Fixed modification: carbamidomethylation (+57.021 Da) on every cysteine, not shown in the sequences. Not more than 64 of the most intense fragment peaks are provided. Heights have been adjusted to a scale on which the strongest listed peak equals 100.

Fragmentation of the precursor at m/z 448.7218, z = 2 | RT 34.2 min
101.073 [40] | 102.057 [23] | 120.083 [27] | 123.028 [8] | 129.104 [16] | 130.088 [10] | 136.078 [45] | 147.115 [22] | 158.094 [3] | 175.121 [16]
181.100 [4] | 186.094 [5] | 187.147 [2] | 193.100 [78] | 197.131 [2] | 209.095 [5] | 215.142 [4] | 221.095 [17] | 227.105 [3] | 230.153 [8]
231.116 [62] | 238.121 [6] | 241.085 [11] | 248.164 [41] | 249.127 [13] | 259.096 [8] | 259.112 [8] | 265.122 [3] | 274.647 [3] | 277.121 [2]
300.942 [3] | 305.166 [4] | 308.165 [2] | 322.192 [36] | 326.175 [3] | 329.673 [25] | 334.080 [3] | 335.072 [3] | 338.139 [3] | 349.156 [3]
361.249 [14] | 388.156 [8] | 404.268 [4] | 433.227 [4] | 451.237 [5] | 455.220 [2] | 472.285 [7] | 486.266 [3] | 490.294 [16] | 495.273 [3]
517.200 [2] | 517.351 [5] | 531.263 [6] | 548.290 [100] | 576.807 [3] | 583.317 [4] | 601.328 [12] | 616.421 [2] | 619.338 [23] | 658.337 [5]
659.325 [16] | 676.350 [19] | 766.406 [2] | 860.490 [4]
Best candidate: GYQPEFR (very strong, 99%)
Chemical formula: C41H57N11O12; Calculated monoisotopic mass: 895.4188 Da; Matched intensity: 60%; Backbone bonds with an ion: 5 of 6; Organism: Carnobacterium divergens; Neutral mass: 895.429 Da; Stretches of unproven order: G1-Y2
Fragment ions:
m/z 101.073: imm(Q)
m/z 102.057: imm(E)
m/z 120.083: imm(F)
m/z 136.078: imm(Y)
m/z 158.094: y1-NH3
m/z 175.121: y1
m/z 193.100: a2
m/z 209.095: internal PE-H2O
m/z 221.095: b2
m/z 227.105: internal PE
m/z 249.127: internal EF-CO
m/z 259.112: internal EF-H2O
m/z 274.647: y4++
m/z 277.121: internal EF
m/z 305.166: y2-NH3
m/z 322.192: y2
m/z 329.673: y5-H2O++
m/z 349.156: b3
m/z 433.227: y3-H2O
m/z 451.237: y3
m/z 531.263: y4-NH3
m/z 548.290: y4
m/z 658.337: y5-H2O
m/z 659.325: y5-NH3
m/z 676.350: y5

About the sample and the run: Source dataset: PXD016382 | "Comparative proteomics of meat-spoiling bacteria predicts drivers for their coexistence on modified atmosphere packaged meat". Experimental condition: material: bacterial cells; medium: meat simulation medium; time: exponential growth phase. Proteolytic enzyme: trypsin. MS2 spectra: HCD, acquired on Q Exactive HF-X.